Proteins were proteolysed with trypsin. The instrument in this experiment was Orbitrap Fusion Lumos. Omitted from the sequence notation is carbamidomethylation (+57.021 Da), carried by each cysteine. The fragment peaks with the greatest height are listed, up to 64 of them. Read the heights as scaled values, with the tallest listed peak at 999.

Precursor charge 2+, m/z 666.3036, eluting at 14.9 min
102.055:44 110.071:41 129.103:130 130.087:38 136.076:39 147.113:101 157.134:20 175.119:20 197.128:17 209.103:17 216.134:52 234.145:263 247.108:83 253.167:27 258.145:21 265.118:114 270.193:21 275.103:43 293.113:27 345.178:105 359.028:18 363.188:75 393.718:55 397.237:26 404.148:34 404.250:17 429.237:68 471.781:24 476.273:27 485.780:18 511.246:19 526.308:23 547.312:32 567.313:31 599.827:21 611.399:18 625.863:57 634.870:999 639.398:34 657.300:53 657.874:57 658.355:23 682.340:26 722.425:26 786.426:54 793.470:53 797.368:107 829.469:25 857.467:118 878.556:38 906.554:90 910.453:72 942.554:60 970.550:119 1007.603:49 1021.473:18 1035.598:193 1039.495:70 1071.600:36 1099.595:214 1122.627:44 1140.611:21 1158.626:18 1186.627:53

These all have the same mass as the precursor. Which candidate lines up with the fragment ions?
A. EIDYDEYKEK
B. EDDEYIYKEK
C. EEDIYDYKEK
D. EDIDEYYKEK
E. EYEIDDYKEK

E. Count the b and y ions that match: 3 for A, 3 for B, 4 for C, 3 for D and 8 for E.

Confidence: confident, 99%
Marked peaks: y1-H2O = 129.103 | a2 = 265.118 | y6 = 797.368 | y1 = 147.113 | y7 = 910.453 | y8 = 1039.495 | precursor-H2O^2 = 657.300 | a1 = 102.055 | b2-H2O = 275.103 | imm Y = 136.076 | y1-NH3 = 130.087 | b3-H2O = 404.148 | y4 = 567.313 | b2 = 293.113 | y5 = 682.340 | y2-H2O = 258.145 | y8-H2O^2 = 511.246 | y3 = 404.250
Further peaks fit a co-eluting peptide: LRQQLM(+15.99)AIESK (2+, m/z 666.87): y2 = 234.145 | b2 = 270.193 | y3 = 363.188 | y4 = 476.273 | b4 = 526.308 | y5 = 547.312 | b5 = 639.398 | b6 = 786.426 | b7 = 857.467 | b8 = 970.550 | b9 = 1099.595 | b10 = 1186.627